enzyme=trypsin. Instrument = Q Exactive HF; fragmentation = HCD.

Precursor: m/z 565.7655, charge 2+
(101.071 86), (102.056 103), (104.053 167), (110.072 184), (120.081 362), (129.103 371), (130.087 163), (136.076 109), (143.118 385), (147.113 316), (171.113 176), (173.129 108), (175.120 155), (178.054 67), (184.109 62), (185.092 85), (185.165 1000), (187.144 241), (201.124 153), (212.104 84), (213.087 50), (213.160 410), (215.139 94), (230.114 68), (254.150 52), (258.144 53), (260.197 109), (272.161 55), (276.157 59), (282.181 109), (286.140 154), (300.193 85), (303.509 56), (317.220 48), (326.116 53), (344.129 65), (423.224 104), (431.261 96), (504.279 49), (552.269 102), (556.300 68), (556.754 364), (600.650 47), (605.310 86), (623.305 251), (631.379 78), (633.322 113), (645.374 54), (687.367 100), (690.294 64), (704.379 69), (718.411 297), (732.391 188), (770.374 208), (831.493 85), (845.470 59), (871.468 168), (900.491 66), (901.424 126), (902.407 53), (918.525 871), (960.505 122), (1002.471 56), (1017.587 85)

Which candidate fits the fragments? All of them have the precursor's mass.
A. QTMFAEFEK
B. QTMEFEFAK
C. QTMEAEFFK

Answer: A
How many b and y ions match? 9 for A, 5 for B and 5 for C.

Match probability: 99%
Marked peaks: 101.071 -> a1, 102.056 -> immonium E, 104.053 -> immonium M, 120.081 -> immonium F, 129.103 -> y1-H2O, 130.087 -> y1-NH3, 147.113 -> y1, 212.104 -> b2-H2O, 213.087 -> b2-NH3, 230.114 -> b2, 258.144 -> y2-H2O, 276.157 -> y2, 344.129 -> b3-NH3, 423.224 -> y3, 552.269 -> y4, 556.754 -> p-H2O²⁺, 623.305 -> y5, 690.294 -> b6-H2O, 770.374 -> y6, 901.424 -> y7, 1002.471 -> y8